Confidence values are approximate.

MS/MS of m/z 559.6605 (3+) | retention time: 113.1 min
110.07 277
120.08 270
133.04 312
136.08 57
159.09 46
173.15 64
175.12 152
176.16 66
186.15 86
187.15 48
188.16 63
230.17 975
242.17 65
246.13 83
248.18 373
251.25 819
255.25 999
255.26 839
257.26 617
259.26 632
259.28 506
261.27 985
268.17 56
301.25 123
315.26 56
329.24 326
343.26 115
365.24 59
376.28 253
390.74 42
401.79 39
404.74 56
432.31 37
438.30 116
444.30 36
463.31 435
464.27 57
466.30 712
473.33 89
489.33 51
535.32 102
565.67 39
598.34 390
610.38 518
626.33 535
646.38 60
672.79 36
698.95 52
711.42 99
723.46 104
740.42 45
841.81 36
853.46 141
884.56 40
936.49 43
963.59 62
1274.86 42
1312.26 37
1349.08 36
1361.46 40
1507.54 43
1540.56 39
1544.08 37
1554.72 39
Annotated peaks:
- 376.28: y1+ +K(+229.16)
- 463.31: y2+ +S
- 610.38: y3+ +F
- 723.46: y4+ +L
- 329.24: b1+ +(+229.16)-V
- 466.30: b2+ +H
- 626.33: b3+ +C(+57.02)
- 853.46: b5+ +LN
- 936.49: b6-H2O+
- 301.25: a1+
- 438.30: a2+
- 598.34: a3+
- 110.07: imm. H
- 120.08: imm. F
- 133.04: imm. C(cam)
- 230.17: cleaved tag
Sequence: (+229.16)-VHC(+57.02)LNTLFSK(+229.16), probability 99%
Mods: a TMT 6/10/11-plex tag on the N-terminus, carbamidomethylation on C3 and a TMT 6/10/11-plex tag on K10
Formula: C70[13C]8H127N17[15N]2O19S
Calculated mass: 1675.9485 Da
Explained intensity: 41%
Protein: RNA helicase (MGAL_10B063379, A0A126Q9D7)
Protein positions: 281-290
Organism: Mytilus galloprovincialis
Order taken from the database: L4-N5

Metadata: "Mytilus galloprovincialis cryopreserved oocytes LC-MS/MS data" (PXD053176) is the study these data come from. The sample originates from Mytilus galloprovincialis. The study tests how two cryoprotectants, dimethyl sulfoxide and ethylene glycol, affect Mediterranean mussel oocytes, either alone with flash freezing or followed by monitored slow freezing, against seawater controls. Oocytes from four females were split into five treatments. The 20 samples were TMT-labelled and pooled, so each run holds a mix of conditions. The sample: material: oocytes; multiplexed conditions: seawater control, DMSO 1.5 M, ethylene glycol 1.5 M, each cryoprotectant with flash freezing or monitored slow freezing; fraction: 8. Proteins were digested with trypsin. Acquired on LTQ Orbitrap Elite.